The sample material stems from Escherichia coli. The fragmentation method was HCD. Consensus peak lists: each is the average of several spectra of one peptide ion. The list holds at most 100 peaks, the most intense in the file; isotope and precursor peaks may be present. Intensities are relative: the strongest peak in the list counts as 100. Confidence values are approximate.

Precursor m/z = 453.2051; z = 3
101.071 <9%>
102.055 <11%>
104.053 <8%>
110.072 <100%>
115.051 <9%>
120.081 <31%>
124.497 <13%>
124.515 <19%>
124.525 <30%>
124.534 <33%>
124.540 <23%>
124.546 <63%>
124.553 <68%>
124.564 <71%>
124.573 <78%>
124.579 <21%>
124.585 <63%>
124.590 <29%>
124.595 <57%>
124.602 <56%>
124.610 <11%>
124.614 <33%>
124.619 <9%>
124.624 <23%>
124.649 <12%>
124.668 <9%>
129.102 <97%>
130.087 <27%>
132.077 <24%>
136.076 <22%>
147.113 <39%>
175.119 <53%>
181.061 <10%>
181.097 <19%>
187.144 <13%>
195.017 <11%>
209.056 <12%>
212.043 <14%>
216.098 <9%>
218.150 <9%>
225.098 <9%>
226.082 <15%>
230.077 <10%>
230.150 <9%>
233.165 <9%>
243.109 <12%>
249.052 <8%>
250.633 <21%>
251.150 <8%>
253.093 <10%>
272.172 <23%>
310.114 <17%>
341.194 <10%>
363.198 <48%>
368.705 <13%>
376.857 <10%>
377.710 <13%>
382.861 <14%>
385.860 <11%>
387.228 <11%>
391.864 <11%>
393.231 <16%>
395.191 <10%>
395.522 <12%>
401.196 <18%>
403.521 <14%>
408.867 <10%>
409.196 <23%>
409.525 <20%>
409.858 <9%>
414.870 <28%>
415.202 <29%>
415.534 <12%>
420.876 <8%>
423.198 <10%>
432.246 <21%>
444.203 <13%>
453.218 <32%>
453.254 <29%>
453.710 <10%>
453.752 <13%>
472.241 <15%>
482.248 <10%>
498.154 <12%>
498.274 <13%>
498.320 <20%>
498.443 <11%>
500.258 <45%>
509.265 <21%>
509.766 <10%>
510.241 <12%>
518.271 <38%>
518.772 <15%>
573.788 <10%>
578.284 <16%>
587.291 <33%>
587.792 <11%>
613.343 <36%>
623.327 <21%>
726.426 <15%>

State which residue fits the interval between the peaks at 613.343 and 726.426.
Taking the difference yields 113.083, in agreement with leucine or isoleucine (L/I), residue mass 113.084.

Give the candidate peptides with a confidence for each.
NQGDH(+79.97)LLHSTR
Reliability: 99%

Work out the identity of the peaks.
101.071 = immonium Q | 110.072 = immonium H | 175.119 = y1 | 225.098 = b2-H2O | 226.082 = b2-NH3 | 243.109 = b2 | 250.633 = y4++ | 363.198 = y3 | 482.248 = y4-H2O | 500.258 = y4 | 613.343 = y5 | 726.426 = y6

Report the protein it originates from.
Chaperone protein DnaK (dnaK, P0A6Y8), residues 537 to 547.

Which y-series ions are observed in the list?
y1, y3, y4, y5 and y6.

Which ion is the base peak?
The ion observed at m/z 110.072 is immonium H. It represents the immonium ion of histidine.